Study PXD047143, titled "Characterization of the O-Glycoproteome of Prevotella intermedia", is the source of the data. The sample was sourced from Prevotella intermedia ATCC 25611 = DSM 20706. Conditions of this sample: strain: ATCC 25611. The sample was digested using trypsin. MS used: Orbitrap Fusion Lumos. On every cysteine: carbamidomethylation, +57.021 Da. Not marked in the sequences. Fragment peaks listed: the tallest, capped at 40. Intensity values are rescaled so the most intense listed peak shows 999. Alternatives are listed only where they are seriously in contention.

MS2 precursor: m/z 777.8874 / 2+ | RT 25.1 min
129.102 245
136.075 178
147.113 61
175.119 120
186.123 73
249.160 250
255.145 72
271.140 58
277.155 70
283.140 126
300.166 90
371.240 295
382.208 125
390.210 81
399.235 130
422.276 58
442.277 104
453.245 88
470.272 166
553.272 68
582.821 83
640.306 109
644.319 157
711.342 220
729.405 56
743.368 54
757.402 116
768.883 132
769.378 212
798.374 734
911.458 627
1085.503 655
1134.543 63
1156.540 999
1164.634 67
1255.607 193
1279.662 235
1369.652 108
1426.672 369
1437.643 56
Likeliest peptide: none found
Measured neutral mass: 1553.760 Da